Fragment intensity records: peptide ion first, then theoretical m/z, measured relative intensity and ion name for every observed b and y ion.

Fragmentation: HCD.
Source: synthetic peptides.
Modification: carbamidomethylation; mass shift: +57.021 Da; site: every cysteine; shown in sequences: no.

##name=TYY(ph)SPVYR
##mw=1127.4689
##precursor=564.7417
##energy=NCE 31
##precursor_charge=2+
175.119:9 y_1
265.118:15 b_2
267.655:1 y_4^2
338.182:9 y_2
437.251:3 y_3
508.148:9 b_3
514.218:21 y_7^2
534.303:25 y_4
595.180:3 b_4
621.336:40 y_5
864.365:100 y_6
1027.428:9 y_7

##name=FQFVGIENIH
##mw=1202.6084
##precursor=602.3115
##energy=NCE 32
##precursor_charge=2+
156.077:29 y_1
269.161:11 y_2
276.134:100 b_2
383.204:13 y_3
391.214:2 y_7^2
423.203:23 b_3
512.246:18 y_4
522.271:1 b_4
625.330:6 y_5
682.352:49 y_6
781.420:24 y_7
928.489:44 y_8

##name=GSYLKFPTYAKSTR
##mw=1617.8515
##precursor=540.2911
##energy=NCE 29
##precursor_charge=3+
145.061:18 b_2
175.119:66 y_1
246.150:27 y_4^2
276.167:15 y_2
281.669:25 y_5^2
308.124:44 b_3
363.199:100 y_3
397.216:11 b_7^2
421.208:22 b_4
462.251:90 y_8^2
491.294:70 y_4
529.271:19 b_9^2
535.785:98 y_9^2
562.331:82 y_5
599.833:67 y_10^2
656.375:35 y_11^2
696.372:30 b_6
725.394:43 y_6
737.906:14 y_12^2
826.442:13 y_7
894.472:22 b_8
923.495:53 y_8
1070.563:12 y_9

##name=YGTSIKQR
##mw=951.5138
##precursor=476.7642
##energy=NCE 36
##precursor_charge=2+
175.119:100 y_1
221.092:30 b_2
303.178:25 y_2
316.198:22 y_5^2
366.722:10 y_6^2
395.233:26 y_7^2
431.272:71 y_3
544.357:40 y_4
631.389:70 y_5
732.436:37 y_6
789.458:95 y_7